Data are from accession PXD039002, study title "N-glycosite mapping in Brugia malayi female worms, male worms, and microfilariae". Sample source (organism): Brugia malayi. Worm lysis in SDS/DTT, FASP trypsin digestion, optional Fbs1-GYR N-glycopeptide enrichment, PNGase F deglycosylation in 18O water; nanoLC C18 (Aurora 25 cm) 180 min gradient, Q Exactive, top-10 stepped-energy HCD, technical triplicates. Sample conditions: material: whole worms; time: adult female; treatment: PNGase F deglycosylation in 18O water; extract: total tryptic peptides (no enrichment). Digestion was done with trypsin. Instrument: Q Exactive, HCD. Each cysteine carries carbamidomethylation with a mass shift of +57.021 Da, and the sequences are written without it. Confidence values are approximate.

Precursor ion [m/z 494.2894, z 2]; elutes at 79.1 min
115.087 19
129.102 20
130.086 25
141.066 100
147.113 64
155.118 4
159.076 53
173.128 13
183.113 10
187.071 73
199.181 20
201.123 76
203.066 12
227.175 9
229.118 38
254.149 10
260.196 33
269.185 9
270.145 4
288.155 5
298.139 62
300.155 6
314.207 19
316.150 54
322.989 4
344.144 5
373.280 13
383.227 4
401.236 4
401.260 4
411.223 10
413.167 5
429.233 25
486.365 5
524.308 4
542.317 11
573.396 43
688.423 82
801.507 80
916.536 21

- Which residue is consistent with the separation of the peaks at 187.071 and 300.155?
  Gap: 113.084 | Match: leucine or isoleucine (L/I) | Residue mass: 113.084

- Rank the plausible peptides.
  ADLDSLLIK, probability 99%

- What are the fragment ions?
  129.102 (y1-H2O), 130.086 (y1-NH3), 147.113 (y1), 159.076 (a2), 173.128 (int SL-CO), 183.113 (int SL-H2O), 187.071 (b2), 199.181 (int LL-CO), 201.123 (int SL), 203.066 (int DS), 227.175 (int LL), 229.118 (int DL), 260.196 (y2), 298.139 (int LDS-H2O), 300.155 (b3), 314.207 (int SLL), 316.150 (int LDS), 344.144 (int DLD), 373.280 (y3), 401.260 (y7^2), 429.233 (int LDSL), 486.365 (y4), 573.396 (y5), 688.423 (y6), 801.507 (y7), 916.536 (y8)

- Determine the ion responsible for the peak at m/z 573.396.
  The m/z 573.396 peak is y5, meaning the last 5 residues (SLLIK), charge 1+.

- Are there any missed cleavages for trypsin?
  Missed cleavages: none.

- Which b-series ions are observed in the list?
  b2 and b3.